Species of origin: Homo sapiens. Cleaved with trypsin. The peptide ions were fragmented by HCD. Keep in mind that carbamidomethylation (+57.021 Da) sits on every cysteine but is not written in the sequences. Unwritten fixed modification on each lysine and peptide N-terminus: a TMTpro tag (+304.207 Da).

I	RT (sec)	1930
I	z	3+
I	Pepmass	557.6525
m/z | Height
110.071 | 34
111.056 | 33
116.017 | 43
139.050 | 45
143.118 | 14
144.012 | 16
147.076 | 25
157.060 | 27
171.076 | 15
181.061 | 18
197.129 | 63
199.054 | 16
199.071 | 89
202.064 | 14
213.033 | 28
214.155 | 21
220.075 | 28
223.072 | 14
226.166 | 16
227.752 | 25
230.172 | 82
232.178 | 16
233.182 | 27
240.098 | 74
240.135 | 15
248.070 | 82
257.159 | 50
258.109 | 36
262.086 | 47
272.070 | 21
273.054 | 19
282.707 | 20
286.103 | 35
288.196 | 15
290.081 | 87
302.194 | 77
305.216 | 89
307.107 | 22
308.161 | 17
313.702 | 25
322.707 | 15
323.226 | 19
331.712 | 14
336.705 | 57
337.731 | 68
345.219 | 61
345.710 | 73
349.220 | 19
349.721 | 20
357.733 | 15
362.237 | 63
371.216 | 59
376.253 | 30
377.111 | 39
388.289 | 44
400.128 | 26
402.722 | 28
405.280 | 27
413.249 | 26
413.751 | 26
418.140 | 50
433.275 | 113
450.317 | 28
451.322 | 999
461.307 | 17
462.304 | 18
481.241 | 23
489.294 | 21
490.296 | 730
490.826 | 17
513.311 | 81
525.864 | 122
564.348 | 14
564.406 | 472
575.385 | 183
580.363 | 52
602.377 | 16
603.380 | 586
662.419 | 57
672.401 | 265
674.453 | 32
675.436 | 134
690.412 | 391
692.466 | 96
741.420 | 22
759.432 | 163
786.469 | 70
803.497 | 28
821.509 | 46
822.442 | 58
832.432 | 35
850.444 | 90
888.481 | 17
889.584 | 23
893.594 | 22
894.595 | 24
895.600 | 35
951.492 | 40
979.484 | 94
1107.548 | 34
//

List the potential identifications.
GAGLSCEQLK (0.99)

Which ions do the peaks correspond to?
mz,ion
220.075,int SC-CO
226.166,y_1++
240.098,int EQ-H2O
248.070,int SC
258.109,int EQ
262.086,int CE-CO
272.070,int CE-H2O
282.707,y_2++
290.081,int CE
305.216,tag ion
362.237,b_1
377.111,int SCE
400.128,int CEQ-H2O
405.280,a_2
418.140,int CEQ
433.275,b_2
451.322,y_1
462.304,a_3
490.296,b_3
564.406,y_2
575.385,a_4
603.380,b_4
662.419,a_5
672.401,b_5-H2O
674.453,y_3-H2O
675.436,y_3-NH3
690.412,b_5
692.466,y_3
803.497,y_4-H2O
821.509,y_4
832.432,b_6-H2O
850.444,b_6
951.492,a_7
979.484,b_7
1107.548,b_8

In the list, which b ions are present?
b1, b2, b3, b4, b5, b6, b7 and b8.

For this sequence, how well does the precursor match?
From the calculated m/z, 557.6512, an error of +2.3 ppm follows.

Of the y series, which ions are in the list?
y1, y2, y3 and y4.

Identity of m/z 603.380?
The annotation at m/z 603.380 is b_4, which stands for the first 4 residues (GAGL), charge 1+.